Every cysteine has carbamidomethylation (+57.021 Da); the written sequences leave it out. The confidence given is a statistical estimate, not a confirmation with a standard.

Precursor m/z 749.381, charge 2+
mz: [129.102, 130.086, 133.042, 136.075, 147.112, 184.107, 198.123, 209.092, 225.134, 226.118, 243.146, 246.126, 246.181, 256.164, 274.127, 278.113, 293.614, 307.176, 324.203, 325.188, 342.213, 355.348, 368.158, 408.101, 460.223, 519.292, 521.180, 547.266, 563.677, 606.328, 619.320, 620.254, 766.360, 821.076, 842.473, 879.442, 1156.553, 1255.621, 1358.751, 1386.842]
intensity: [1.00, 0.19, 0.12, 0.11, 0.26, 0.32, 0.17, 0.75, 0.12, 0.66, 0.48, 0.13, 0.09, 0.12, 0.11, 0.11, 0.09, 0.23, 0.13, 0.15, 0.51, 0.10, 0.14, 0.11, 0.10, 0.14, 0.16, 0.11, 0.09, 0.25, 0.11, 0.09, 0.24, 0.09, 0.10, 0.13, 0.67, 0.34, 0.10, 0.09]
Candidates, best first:
  NKVGGYICSCLVK (99%)
Modifications: only the fixed ones
Molecular formula: C64H108N18O19S2
Calculated monoisotopic mass: 1496.7480 Da
Explained intensity: 67%
Cleavages seen: 8 of 12
Precursor neutral mass: 1496.747 Da
Order taken from the database: N1-K2, G4-Y6, C10-L11
Peak identities: 147.112 -> y_1; 246.181 -> y_2; 519.292 -> y_4; 606.328 -> y_5; 766.360 -> y_6; 879.442 -> y_7; 1156.553 -> y_10; 1255.621 -> y_11; 243.146 -> b_2; 342.213 -> b_3; 619.320 -> b_6; 129.102 -> y_1-H2O; 130.086 -> y_1-NH3; 225.134 -> b_2-H2O; 226.118 -> b_2-NH3; 324.203 -> b_3-H2O; 325.188 -> b_3-NH3; 278.113 -> int. GGY; 408.101 -> int. CSC; 460.223 -> int. SCLV; 133.042 -> imm C(cam); 136.075 -> imm Y

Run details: Sample conditions: run type: standard. Fragmentation: HCD. Sample: chemically synthesised peptides.